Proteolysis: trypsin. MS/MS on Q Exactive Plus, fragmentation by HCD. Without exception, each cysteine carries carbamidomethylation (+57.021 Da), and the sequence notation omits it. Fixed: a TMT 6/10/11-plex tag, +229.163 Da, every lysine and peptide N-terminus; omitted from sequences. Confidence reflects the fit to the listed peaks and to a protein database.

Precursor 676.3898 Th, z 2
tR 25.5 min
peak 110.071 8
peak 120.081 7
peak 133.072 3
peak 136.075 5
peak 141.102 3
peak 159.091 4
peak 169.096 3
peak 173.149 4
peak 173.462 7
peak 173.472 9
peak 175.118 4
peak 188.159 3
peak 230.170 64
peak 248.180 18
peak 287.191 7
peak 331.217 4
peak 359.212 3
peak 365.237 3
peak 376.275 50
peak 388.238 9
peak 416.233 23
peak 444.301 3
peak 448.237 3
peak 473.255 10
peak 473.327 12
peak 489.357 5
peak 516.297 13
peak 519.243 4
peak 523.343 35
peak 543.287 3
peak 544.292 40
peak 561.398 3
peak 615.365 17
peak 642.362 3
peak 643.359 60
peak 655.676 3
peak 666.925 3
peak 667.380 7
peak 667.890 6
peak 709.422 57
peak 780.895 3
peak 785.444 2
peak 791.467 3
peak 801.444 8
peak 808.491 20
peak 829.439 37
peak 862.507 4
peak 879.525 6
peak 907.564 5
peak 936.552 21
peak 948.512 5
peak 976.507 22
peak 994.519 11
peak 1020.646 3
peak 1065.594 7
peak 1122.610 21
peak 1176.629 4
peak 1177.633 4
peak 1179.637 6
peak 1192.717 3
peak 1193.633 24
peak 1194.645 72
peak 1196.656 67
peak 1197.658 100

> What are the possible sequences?
GEGAVWFK
How sure: high, 99%

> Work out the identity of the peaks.
  376.275 y1
  523.343 y2
  709.422 y3
  808.491 y4
  879.525 y5
  936.552 y6
  1065.594 y7
  287.191 b1
  416.233 b2
  473.255 b3
  544.292 b4
  643.359 b5
  829.439 b6
  976.507 b7
  791.467 y4-NH3
  862.507 y5-NH3
  388.238 a2
  516.297 a4
  615.365 a5
  801.444 a6
  948.512 a7
  667.380 parent-H2O^2+
  120.081 immonium F
  159.091 immonium W
  230.170 cleaved tag